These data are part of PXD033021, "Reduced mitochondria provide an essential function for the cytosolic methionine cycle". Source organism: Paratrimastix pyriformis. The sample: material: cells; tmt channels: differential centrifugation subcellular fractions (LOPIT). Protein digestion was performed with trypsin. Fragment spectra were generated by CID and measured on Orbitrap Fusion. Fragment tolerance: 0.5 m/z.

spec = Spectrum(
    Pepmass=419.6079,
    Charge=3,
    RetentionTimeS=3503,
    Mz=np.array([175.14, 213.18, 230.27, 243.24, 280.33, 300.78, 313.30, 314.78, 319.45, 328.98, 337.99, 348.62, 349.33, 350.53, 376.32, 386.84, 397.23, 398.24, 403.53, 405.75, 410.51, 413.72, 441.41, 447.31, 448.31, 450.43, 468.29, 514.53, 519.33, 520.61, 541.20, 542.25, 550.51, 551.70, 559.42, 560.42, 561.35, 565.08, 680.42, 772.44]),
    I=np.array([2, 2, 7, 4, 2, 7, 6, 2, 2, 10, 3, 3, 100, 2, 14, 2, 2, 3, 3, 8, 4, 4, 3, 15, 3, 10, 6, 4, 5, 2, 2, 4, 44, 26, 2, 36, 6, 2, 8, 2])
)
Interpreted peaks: 376.32 -> y(1) | 447.31 -> y(2) | 560.42 -> y(3) | 772.44 -> y(5) | 243.24 -> b(2) 2+ | 349.33 -> b(4) 2+ | 405.75 -> b(5) 2+ | 441.41 -> b(6) 2+ | 468.29 -> b(2)-NH3 | 680.42 -> b(4)-NH3 | 328.98 -> b(1) or y(4)-H2O 2+ | 448.31 -> y(2) isotope | 561.35 -> y(3) isotope
Assignment: (+229.16)-VRPDLAK(+229.16) [0.99]
Modified residues: a TMT 6/10/11-plex tag on the N-terminus and a TMT 6/10/11-plex tag on K7
Molecular formula: C51[13C]8H103N13[15N]2O14
Theoretical neutral mass: 1255.8018 Da
Bonds covered: 4 of 6
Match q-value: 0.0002
From protein: Sel1 repeat family protein (PAPYR_2191, A0ABQ8UR09)
Order taken from the database: V1-R2, P3-D4